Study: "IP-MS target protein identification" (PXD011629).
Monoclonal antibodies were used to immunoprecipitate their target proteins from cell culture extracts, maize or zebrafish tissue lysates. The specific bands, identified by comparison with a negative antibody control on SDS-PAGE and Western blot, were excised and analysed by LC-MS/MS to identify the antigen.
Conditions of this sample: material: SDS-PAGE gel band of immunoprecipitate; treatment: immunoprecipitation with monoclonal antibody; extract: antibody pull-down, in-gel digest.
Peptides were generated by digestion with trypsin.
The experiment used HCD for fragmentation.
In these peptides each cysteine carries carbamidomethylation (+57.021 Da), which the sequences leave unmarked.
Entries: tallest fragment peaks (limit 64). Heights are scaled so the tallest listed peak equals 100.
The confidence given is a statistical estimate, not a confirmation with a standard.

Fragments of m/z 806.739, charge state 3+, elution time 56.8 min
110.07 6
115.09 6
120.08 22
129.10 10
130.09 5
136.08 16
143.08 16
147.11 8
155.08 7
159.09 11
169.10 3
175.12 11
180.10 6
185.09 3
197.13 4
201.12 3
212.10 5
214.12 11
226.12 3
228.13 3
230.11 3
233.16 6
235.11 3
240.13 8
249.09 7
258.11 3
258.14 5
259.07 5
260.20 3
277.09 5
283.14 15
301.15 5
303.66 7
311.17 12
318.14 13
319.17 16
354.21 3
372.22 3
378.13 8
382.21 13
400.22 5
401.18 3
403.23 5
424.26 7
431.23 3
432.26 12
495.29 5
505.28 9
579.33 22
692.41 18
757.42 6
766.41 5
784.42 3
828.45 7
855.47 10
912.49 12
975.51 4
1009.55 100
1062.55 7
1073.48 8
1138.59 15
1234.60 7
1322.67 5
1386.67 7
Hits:
1) AAASVLTTSMVTM(+15.99)EPGYLFLGSR (confidence 0.95)
2) AAASVLTTSM(+15.99)VTMEPGYLFLGSR (confidence 0.05)
Mods: oxidation on M13 | Chemical formula: C106H172N26O34S2 | Calculated mass: 2417.1971 Da | Share of listed intensity explained: 73% | Cleavages seen: 14 of 22 | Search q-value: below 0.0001 | From protein: Cleavage and polyadenylation specificity factor subunit 1 (CPSF1, Q10570) | Species: Homo sapiens
What each peak is for the first candidate: a2 = 115.09, immonium F = 120.08, immonium Y = 136.08, b2 = 143.08, PG internal = 155.08, y1 = 175.12, VT internal = 201.12, AAS-18 internal = 212.10, b3 = 214.12, AAS internal = 230.11, ASV-18 internal = 240.13, TM(+15.99) internal = 249.09, ASV internal = 258.14, M(+15.99)E-18 internal = 259.07, M(+15.99)E internal = 277.09, b4-18 = 283.14, b4 = 301.15, PGY internal = 318.14, y3 = 319.17, a5 = 372.22, TM(+15.99)E internal = 378.13, b5-18 = 382.21, b5 = 400.22, PGYL internal = 431.23, y4 = 432.26, b6-18 = 495.29, y9^2 = 505.28, y5 = 579.33, y6 = 692.41, b9-18 = 784.42, y7 = 855.47, y8 = 912.49, y9 = 1009.55, y10 = 1138.59, y12-64 = 1322.67, y12 = 1386.67